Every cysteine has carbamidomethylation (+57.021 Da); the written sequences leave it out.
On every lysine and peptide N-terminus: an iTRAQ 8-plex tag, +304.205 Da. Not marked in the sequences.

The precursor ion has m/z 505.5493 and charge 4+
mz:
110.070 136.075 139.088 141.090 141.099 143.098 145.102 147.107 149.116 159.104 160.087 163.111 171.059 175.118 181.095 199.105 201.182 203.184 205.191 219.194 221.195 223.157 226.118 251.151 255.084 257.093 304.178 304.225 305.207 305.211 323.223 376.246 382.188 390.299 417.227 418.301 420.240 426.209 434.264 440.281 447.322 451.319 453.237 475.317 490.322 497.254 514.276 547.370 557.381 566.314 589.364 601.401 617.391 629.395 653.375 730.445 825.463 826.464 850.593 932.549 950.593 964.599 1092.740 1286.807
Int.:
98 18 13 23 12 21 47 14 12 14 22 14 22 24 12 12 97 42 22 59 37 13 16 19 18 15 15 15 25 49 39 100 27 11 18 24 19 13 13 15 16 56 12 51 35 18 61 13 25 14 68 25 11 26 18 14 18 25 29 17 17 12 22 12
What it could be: {"AVNVPFHLALSDK": 0.99}
Modified residues: only the fixed ones | Calculated monoisotopic mass: 2018.1774 Da | Mass error: -4.6 ppm | Bonds covered: 7 of 12 | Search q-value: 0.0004 | From protein: Rab3 GTPase-activating protein non-catalytic subunit (Rab3gap2, Q8BMG7) | Position in protein: 532-544 | Species: Mus musculus | Measured neutral mass: 2018.168 Da | Residues whose order the peaks leave open: V4-F6, L8-L10, S11-D12
Labelled peaks: {"110.07": "Imm-H", "305.21": "intact tag", "376.25": "b1", "382.19": "internal-PFH", "447.32": "a2", "451.32": "y1", "475.32": "b2", "589.36": "b3", "653.38": "y3", "932.55": "b6", "950.59": "y6"}

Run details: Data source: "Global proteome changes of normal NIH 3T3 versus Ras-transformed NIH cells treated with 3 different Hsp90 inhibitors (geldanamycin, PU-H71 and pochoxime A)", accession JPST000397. Species: Mus musculus. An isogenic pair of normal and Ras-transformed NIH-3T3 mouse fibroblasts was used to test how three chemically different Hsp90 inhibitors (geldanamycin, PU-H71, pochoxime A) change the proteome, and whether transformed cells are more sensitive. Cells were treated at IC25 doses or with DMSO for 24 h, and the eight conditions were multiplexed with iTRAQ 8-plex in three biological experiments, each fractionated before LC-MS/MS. The sample: material: cultured fibroblast cells; time: 24 h treatment; medium: DMEM with 10% fetal bovine serum; mixed in run: normal NIH-3T3 and Ras-transformed NIH-3T3 cells treated with vehicle (DMSO), geldanamycin, PU-H71 or pochoxime A. Proteins were subjected to digestion with trypsin. The mass spectrometer was TripleTOF 5600.